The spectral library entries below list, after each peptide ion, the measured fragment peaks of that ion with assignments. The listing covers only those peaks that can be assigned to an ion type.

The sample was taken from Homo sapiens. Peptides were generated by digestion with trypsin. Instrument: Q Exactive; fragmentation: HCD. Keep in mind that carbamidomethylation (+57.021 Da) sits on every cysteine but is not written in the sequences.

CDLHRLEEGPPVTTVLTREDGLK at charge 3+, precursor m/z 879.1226
110.071,15(imm(H)) 129.102,47(y1-H2O) 130.086,28(y1-NH3)
133.043,8(a1) 147.113,45(y1) 276.064,13(b2)
317.218,45(y3) 432.244,9(y4) 462.720,13(b7^2+)
526.208,9(b4) 555.752,54(b9^2+) 566.321,10(y10^2+)
604.279,100(b10^2+) 616.845,14(y11^2+) 652.806,43(b11^2+)
682.304,11(b5) 702.340,52(b12^2+) 717.387,10(y6)
743.857,22(b13-H2O^2+) 752.863,18(b13^2+) 763.431,32(y14^2+)
787.434,32(y21^3+) 791.941,19(y15^2+) 794.381,30(b14-H2O^2+)
818.434,31(y7) 843.917,18(b15-H2O^2+) 873.118,32(parent-H2O^3+)
873.450,68(parent-NH3^3+) 924.432,21(b7) 931.518,60(y8)
1030.588,36(y9) 1053.477,35(b8) 1102.561,12(b19^2+)
1110.498,64(b9) 1124.104,9(y20^2+) 1124.609,16(y20^2+ 13C)
1131.636,46(y10) 1151.561,9(b20-NH3^2+) 1160.072,67(b20^2+)
1188.581,26(b21^2+) 1232.682,85(y11) 1245.125,35(b22^2+)
1331.751,14(y12) 1403.682,11(b12) 1428.803,43(y13)
Estimated probability: 99%

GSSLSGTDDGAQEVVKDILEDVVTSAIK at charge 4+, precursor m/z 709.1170
102.055,19(imm(E)) 129.102,29(y1-H2O) 130.086,8(y1-NH3)
145.060,9(b2) 147.112,18(y1) 201.123,13(y4-NH3^2+)
214.082,25(b3-H2O) 232.093,4(b3) 242.114,9(internal TSA-H2O)
243.134,7(internal LE) 258.108,4(internal QE) 260.124,9(internal TSA)
260.197,10(y2) 317.182,5(a4) 327.166,15(b4-H2O)
331.234,9(y3) 345.177,8(b4) 414.198,4(b5-H2O)
418.266,24(y4) 432.209,8(b5) 470.297,7(internal KDIL)
519.313,80(y5) 618.381,100(y6) 715.907,8(y13^2+)
716.409,9(y13^2+ 13C) 717.449,24(y7) 765.442,5(y14^2+)
765.944,8(y14^2+ 13C) 815.371,5(b17-NH3^2+) 823.872,14(b17^2+)
832.476,44(y8) 879.496,10(y16^2+) 935.018,9(y17-NH3^2+)
961.520,48(y9) 1074.601,20(y10) 1187.691,6(y11)
1302.711,11(y12)
Estimated probability: 99%